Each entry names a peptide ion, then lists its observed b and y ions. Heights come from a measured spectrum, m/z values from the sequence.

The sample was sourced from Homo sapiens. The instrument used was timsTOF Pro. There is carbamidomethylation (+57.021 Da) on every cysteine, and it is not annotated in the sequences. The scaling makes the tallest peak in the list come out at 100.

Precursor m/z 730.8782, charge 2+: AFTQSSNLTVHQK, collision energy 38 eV
219.113   49 (b2)
275.171   51 (y2)
320.160   81 (b3)
412.230   60 (y3)
448.219   39 (b4)
511.299   34 (y4)
535.251   23 (b5)
612.346   100 (y5)
622.283   14 (b6)
725.430   34 (y6)
736.326   24 (b7)
839.473   29 (y7)
849.410   13 (b8)
926.505   45 (y8)
950.458   14 (b9)
1013.537   23 (y9)
1141.596   15 (y10)
1186.585   12 (b11)
1242.644   13 (y11)

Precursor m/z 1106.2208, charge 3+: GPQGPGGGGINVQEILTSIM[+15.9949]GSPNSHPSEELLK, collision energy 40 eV
283.140   100 (b3)
340.162   42 (b4)
494.236   84 (b6)
551.257   91 (b7)
608.279   86 (b8)
665.300   53 (b9)
669.338   82 (y12++)
697.849   68 (y13++)
718.398   28 (y6)
778.384   55 (b10)
815.451   74 (y7)
892.427   42 (b11)
1035.033   76 (y19++)
1099.554   80 (y20++)
1248.597   28 (b14)
1251.606   83 (b26++)
1383.703   67 (y26++)
1440.724   36 (y28++)
1585.775   84 (b32++)

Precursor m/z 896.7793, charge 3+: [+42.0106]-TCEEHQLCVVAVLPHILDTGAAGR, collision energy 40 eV
232.140   38 (y2)
431.236   53 (y5)
505.773   60 (y10++)
532.284   83 (y6)
550.710   73 (b8++)
554.299   84 (y11++)
562.181   40 (b4)
600.245   36 (b9++)
610.841   49 (y12++)
647.311   56 (y7)
649.779   56 (b10++)
660.375   33 (y13++)
685.297   71 (b11++)
695.894   67 (y14++)
699.240   48 (b5)
734.832   91 (b12++)
745.428   44 (y15++)
760.395   36 (y8)
794.962   100 (y16++)
827.299   79 (b6)
873.479   9 (y9)
931.519   44 (y18++)
940.383   28 (b7)
995.549   45 (y19++)
1010.538   53 (y10)
1021.514   36 (b17++)
1064.078   43 (y20++)
1079.027   17 (b18++)
1100.414   20 (b8)
1107.591   51 (y11)
1199.482   52 (b9)
1298.550   50 (b10)
1319.743   37 (y13)
1468.656   8 (b12)
1581.740   18 (b13)

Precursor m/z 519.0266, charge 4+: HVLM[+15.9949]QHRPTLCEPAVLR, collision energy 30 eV
237.135   28 (b2)
278.184   26 (y5++)
288.203   5 (y2)
350.219   6 (b3)
387.271   19 (y3)
458.309   44 (y4)
479.263   17 (y8++)
497.254   18 (b4)
529.787   22 (y9++)
555.361   100 (y5)
558.790   28 (b9++)
615.332   22 (b10++)
625.313   10 (b5)
684.404   11 (y6)
695.348   16 (b11++)
762.372   13 (b6)
788.922   14 (y13++)
808.395   13 (b13++)
843.914   5 (b14++)
844.435   14 (y7)
862.440   6 (y14++)
893.448   13 (b15++)
918.473   12 (b7)
968.516   3 (y16++)

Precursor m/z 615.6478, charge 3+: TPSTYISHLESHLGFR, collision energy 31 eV
286.140   100 (b3)
315.180   28 (y5++)
322.187   38 (y2)
358.696   6 (y6++)
379.209   28 (y3)
387.187   31 (b4)
444.217   31 (b8++)
479.759   37 (y8++)
492.293   26 (y4)
500.759   39 (b9++)
548.288   80 (y9++)
550.251   50 (b5)
591.804   64 (y10++)
629.352   11 (y5)
648.346   90 (y11++)
663.335   16 (b6)
677.325   14 (b12++)
716.384   25 (y6)
729.878   49 (y12++)
750.367   28 (b7)
780.402   46 (y13++)
823.918   56 (y14++)
845.426   62 (y7)
872.444   31 (y15++)
887.426   30 (b8)
958.510   21 (y8)
1095.569   25 (y9)
1182.601   34 (y10)
1295.686   6 (y11)